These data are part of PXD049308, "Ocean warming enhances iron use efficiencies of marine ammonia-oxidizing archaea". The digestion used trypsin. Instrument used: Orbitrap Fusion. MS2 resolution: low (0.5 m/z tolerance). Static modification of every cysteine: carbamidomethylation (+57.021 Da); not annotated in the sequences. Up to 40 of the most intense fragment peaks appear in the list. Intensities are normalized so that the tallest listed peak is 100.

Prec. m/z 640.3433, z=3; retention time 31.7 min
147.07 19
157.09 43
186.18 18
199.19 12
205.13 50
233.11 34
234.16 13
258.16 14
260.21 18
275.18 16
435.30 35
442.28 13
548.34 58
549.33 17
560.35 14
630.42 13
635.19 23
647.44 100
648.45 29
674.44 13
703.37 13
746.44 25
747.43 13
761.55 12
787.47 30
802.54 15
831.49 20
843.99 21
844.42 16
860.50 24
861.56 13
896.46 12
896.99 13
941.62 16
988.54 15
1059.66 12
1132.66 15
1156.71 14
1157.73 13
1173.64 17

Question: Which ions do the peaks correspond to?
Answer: {"y1 +K": 147.07, "y2 +Q": 275.18, "y3 +C": 435.30, "y4 +L": 548.34, "y5 +V": 647.44, "y6 +V": 746.44, "y7 +N": 860.50, "y11": 1132.66, "y16++": 843.99, "b2 +TM": 233.11, "b6": 674.44, "b7 +I": 787.47, "b11": 1059.66, "b12 +N": 1173.64, "y2-NH3": 258.16, "y5-NH3": 630.42, "a2": 205.13, "y9 or b10": 988.54, "y4 isotope": 549.33, "y5 isotope": 648.45, "y6 isotope": 747.43, "y7 isotope": 861.56}

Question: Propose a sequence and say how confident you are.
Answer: TMVDKVIGSGANVVLCQK, almost certain

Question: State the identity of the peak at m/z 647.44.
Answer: mz=647.44; ion=y5; description=the last 5 residues (VLCQK), charge 1+

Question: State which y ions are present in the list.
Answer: y1, y2, y3, y4, y5, y6, y7, y11 and y16.

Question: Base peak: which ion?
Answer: The peak at m/z 647.44 is y5: the last 5 residues (VLCQK), charge 1+.

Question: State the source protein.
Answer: Thermosome (Nmar_1792, A9A3Y8), residues 282 to 299.